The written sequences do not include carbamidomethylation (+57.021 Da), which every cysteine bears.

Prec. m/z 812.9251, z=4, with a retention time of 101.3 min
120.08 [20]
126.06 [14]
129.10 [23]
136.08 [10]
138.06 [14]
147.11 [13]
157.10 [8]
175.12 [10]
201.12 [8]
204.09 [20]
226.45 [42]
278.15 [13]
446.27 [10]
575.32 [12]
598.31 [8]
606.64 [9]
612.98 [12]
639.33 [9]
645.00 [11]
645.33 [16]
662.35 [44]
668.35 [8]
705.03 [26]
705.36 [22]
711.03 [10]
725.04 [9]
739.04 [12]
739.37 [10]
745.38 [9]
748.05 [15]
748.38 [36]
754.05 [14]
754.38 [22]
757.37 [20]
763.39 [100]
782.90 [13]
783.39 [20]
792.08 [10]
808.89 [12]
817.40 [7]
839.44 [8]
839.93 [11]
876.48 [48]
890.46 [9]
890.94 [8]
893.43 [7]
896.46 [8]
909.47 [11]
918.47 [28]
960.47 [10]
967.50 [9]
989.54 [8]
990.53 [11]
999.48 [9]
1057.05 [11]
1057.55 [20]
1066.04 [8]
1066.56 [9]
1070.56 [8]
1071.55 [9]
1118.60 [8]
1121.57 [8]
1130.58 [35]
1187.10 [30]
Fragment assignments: 175.12 y1 | 446.27 y4 | 575.32 y5 | 662.35 y6 | 763.39 y7 | 876.48 y8 | 1118.60 y10 | 999.48 b8 | 782.90 b14²⁺ | 839.44 b15²⁺ | 918.47 b17²⁺ | 645.00 b18³⁺ | 1066.04 b20²⁺ | 711.03 b20³⁺ | 1130.58 b21²⁺ | 754.05 b21³⁺ | 1187.10 b22²⁺ | 645.33 y6-NH3 | 745.38 y7-H2O | 909.47 b17-H2O²⁺ | 1057.05 b20-H2O²⁺ | 1057.55 b20-NH3²⁺ | 1121.57 b21-H2O²⁺ | 201.12 a2
Candidates:
#1 VEEQDREIKASAHAITGPPTELITSEVTAR | 0.90
Formula: C138H230N40O50; Calculated monoisotopic mass: 3247.6684 Da; Mass error: +0.9 ppm; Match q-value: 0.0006; Protein: Collagen alpha-1(XIV) chain (COL14A1, Q05707); Protein positions: 338-367; Protein's organism: Homo sapiens

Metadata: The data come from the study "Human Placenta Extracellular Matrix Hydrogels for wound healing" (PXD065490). The sample derives from Homo sapiens. The sample: material: decellularized placental extracellular matrix. Proteins were cut into peptides with trypsin. Spectrometer: Orbitrap Exploris 480.